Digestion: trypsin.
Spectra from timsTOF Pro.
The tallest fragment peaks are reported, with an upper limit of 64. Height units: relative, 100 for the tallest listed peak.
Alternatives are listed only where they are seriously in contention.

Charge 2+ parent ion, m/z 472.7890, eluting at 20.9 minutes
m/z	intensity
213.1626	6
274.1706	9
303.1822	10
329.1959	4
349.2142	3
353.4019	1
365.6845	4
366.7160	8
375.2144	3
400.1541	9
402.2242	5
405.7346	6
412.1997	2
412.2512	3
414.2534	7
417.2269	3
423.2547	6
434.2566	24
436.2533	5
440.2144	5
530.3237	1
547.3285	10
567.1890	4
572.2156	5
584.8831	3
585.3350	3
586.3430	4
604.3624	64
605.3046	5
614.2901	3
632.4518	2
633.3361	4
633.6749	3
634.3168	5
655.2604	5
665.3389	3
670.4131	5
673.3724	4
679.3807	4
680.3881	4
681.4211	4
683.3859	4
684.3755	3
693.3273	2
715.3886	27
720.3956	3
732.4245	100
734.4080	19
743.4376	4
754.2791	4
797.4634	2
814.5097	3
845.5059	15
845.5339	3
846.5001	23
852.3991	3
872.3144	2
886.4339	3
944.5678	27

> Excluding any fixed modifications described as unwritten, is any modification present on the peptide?
No, nothing to report.

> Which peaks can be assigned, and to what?
434.2566	y3 +MKR
547.3285	y4 +L
274.1706	y4++
604.3624	y5 +G
732.4245	y6 +Q
366.7160	y6++
845.5059	y7 +L
423.2547	y7++
213.1626	b2 +VL
417.2269	y3-NH3
715.3886	y6-NH3

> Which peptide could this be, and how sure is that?
VLQGLMKR
Assignment confidence: very high

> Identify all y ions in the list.
y3, y4, y5, y6 and y7.

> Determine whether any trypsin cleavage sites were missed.
Total missed: 1 (after K7).

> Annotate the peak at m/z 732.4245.
Ion y6 is the peak at m/z 732.4245: the last 6 residues (QGLMKR), charge 1+.